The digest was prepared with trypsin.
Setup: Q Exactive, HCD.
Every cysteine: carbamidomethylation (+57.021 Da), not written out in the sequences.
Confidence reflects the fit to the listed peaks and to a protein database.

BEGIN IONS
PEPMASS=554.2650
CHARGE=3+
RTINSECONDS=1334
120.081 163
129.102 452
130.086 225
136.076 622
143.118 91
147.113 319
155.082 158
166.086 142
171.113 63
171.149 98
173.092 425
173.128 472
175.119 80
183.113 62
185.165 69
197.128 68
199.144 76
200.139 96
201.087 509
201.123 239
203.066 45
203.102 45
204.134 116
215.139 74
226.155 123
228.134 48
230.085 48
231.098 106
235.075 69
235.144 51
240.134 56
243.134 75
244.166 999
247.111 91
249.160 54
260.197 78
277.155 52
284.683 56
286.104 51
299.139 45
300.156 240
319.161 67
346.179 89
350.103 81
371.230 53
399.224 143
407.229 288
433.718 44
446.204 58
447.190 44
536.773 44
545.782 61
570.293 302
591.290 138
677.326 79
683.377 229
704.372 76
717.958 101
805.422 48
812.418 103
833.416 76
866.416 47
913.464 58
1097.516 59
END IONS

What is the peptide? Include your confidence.
AEVVM[Oxidation]SDTEIYYPK
Estimated probability: 99%
Other contenders: none

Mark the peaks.
129.102 y(1)-H2O | 130.086 y(1)-NH3 | 136.076 immonium Y | 147.113 y(1) | 171.149 internal-VV-CO | 173.092 a(2) | 199.144 internal-VV | 201.087 b(2) | 203.066 internal-SD | 203.102 internal-TE-CO | 215.139 internal-EI-CO | 226.155 y(2)-H2O | 231.098 internal-TE | 235.075 internal-M[Oxidation]S | 243.134 internal-EI | 244.166 y(2) | 247.111 internal-VM[Oxidation] | 249.160 internal-IY-CO | 277.155 internal-IY | 300.156 b(3) | 346.179 internal-VVM[Oxidation] | 350.103 internal-M[Oxidation]SD | 371.230 a(4) | 399.224 b(4) | 407.229 y(3) | 570.293 y(4) | 683.377 y(5) | 812.418 y(6) | 913.464 y(7) | 1097.516 y(9)-H2O

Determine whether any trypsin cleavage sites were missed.
No.